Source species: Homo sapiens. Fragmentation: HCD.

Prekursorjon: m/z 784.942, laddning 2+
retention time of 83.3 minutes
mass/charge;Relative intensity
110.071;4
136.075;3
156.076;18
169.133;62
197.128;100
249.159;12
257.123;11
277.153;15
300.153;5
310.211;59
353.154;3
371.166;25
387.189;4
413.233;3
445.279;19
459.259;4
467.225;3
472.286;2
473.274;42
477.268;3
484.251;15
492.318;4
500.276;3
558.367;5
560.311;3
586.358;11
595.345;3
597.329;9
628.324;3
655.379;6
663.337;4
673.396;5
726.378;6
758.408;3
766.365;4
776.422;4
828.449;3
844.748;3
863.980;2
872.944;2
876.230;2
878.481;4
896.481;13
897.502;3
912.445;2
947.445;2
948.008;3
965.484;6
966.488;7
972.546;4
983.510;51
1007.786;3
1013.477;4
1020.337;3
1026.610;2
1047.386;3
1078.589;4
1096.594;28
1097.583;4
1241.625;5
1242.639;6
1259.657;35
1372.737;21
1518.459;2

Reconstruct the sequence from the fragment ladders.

The 2+ precursor ion, m/z 784.942, has neutral mass 1567.869 Da.

y ladder as read from the C-terminus, with water plus a proton (19.018) as the base:
y1 156.076: +137.058 = H
y2 257.123: +101.047 = T
y3 371.166: +114.043 = N
y4 484.251: +113.085 = L/I
y5 597.329: +113.078 = L/I
y6 726.378: +129.049 = E
y8 896.481: +170.103 = perhaps A + V, or G + L/I (order unknown)
y9 983.510: +87.029 = S
y10 1096.594: +113.084 = L/I
y11 1259.657: +163.063 = Y
y12 1372.737: +113.080 = L/I
The whole peptide (MH+) lies 196.14 above the last y ion, matching perhaps P + V (order unknown)

Reading from the N-terminal end, the b series starts at a proton (1.007):
b2 197.128: +196.121 = perhaps P + V (order unknown)
b3 310.211: +113.083 = L/I
b4 473.274: +163.063 = Y
b5 586.358: +113.084 = L/I
b6 673.396: +87.038 = S

What the steps support is (196.121 Da)LYLS(170.103 Da)ELLNTH; they leave the rest open. L is written for L/I.

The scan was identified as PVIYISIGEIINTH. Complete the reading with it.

The gap of 196.121 is PV, calculated 196.121.
The gap of 170.103 is IG, calculated 170.106.
Whole peptide: calculated 1567.861 Da, measured 1567.869.

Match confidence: fairly high, 90%
Assigned peaks: imm H (110.071), imm Y (136.075), y1 (156.076), a2 (169.133), b2 (197.128), int IY-CO (249.159), y2 (257.123), int IY (277.153), int IGE (300.153), b3 (310.211), y3-H2O (353.154), y3 (371.166), int SIGE (387.189), a4 (445.279), y4-NH3 (467.225), b4 (473.274), int IYIS (477.268), y4 (484.251), b5 (586.358), y5 (597.329), b6-H2O (655.379), b6 (673.396), y6 (726.378), y7-NH3 (766.365), p-NH3²⁺ (776.422), y8 (896.481), y9-NH3 (966.488), y9 (983.510), y10-H2O (1078.589), y10 (1096.594), y11-NH3 (1242.639), y11 (1259.657), y12 (1372.737)